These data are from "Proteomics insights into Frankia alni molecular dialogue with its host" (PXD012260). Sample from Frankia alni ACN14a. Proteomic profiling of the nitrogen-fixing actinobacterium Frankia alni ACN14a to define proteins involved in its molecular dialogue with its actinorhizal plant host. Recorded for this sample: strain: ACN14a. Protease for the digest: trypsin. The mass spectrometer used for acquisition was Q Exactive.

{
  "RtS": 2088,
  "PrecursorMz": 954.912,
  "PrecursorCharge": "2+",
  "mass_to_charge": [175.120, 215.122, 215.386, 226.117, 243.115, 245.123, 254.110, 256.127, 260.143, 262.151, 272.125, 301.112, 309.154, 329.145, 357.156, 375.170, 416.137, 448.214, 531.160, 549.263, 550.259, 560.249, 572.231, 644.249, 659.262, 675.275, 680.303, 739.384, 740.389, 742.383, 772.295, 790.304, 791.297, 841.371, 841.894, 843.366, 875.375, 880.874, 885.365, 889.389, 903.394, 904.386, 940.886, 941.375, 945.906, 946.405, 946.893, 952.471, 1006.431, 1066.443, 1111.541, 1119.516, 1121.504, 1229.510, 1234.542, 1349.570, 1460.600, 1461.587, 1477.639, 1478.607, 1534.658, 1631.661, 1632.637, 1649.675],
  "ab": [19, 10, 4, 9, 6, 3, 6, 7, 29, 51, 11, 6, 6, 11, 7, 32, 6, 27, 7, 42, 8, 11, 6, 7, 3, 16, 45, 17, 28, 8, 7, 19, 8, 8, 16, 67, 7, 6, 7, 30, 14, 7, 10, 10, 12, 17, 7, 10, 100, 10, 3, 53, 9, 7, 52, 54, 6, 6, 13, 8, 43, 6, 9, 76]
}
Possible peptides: {"MKDGQDDIYYMTGESR": 0.99}
Chemical formula: C79H121N21O30S2 | Intensity explained: 77% | Bonds covered: 14 of 15 | Protein match: Chaperone protein HtpG (htpG, Q0RIP0) | Neutral mass: 1907.809 Da | Order not fixed by the main ion series: G13-E14
Peak identities: [(175.120, "y1"), (262.151, "y2"), (448.214, "y4"), (549.263, "y5"), (680.303, "y6"), (843.366, "y7"), (1006.431, "y8"), (1119.516, "y9"), (1234.542, "y10"), (1349.570, "y11"), (1477.639, "y12"), (1534.658, "y13"), (1649.675, "y14"), (889.389, "y15(2+)"), (260.143, "b2"), (375.170, "b3"), (560.249, "b5"), (675.275, "b6"), (790.304, "b7"), (903.394, "b8"), (1066.443, "b9"), (1229.510, "b10"), (245.123, "y2-NH3"), (1460.600, "y12-NH3"), (1631.661, "y14-H2O"), (1632.637, "y14-NH3"), (880.874, "y15-NH3(2+)"), (243.115, "b2-NH3"), (357.156, "b3-H2O"), (772.295, "b7-H2O"), (945.906, "p-H2O(2+)"), (946.405, "p-NH3(2+)"), (301.112, "internal DGQ")]